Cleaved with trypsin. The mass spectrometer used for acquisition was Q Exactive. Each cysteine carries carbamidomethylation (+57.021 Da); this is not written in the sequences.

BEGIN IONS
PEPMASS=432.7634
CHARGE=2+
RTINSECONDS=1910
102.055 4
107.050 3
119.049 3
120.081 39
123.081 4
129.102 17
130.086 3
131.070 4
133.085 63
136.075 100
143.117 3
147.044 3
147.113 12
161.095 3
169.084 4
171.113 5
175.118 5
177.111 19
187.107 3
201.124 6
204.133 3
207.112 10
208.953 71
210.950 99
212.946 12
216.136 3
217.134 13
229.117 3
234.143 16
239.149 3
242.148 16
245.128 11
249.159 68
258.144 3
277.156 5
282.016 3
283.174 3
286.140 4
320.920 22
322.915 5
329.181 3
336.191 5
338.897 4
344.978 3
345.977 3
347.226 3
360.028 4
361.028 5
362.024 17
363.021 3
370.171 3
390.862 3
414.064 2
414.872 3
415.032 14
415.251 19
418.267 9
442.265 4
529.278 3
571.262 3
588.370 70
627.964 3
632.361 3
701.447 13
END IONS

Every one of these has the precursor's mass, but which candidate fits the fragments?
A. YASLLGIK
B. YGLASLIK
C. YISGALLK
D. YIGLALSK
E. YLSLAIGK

(D)

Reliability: firm
Peak annotations: [(129.10, "y1-H2O"), (130.09, "y1-NH3"), (136.08, "imm. Y"), (147.11, "y1"), (201.12, "y4-NH3^2"), (216.14, "y2-H2O"), (234.14, "y2"), (242.15, "internal GLA"), (249.16, "a2"), (277.16, "b2"), (347.23, "y3"), (418.27, "y4"), (588.37, "y6"), (701.45, "y7")]